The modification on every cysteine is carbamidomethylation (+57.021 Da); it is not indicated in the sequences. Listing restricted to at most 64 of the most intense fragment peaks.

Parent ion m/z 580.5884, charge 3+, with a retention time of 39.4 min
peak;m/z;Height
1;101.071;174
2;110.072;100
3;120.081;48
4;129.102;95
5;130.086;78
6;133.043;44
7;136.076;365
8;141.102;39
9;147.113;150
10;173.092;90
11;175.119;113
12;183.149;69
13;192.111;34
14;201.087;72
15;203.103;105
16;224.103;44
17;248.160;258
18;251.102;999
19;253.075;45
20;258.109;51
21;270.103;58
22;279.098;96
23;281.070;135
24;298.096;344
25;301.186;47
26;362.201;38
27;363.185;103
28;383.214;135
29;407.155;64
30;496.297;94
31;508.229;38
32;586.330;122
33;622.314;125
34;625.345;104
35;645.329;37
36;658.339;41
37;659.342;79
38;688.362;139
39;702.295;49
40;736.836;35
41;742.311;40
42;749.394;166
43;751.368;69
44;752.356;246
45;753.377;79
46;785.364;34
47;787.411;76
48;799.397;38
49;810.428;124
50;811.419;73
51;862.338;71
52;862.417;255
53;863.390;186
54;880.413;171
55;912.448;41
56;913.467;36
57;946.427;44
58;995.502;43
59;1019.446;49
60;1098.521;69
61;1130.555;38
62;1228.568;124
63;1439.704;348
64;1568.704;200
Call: DGPNEEGEYYERPGK
Match confidence: 0.90
Modifications: none | Formula: C74H106N20O29 | Theoretical neutral mass: 1738.7435 Da | Mass error: -0.0 ppm | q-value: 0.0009 | Protein: Cytochrome c1, heme protein, mitochondrial (Cyt-c1L, Q9VAM8) | Position in protein: 140-154 | Organism: Drosophila melanogaster | Order taken from the database: D1-E6, G7-E8, E11-R12, P13-G14
Explained peaks: 136.076 [imm(Y)], 749.394 [y6], 147.113 [y1], 586.330 [y5], 129.102 [y1-H2O], 130.086 [y1-NH3], 1098.521 [y9], 301.186 [y3], 912.448 [y7]
Probably co-isolated: CHPISM[Oxidation]GQGQEIHAR (3+, m/z 579.60): 175.119 [y1], 298.096 [b2], 383.214 [y3], 496.297 [y4], 508.229 [b4], 625.345 [y5], 995.502 [y9], 1439.704 [y13]

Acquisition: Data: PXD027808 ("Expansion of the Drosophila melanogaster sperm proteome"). Organism(s): Drosophila melanogaster. Experimental condition: strain: w1118; material: sperm from seminal vesicles; time: 7 days old; medium: cornmeal medium. Enzyme used for proteolysis: trypsin. Instrument | Q Exactive.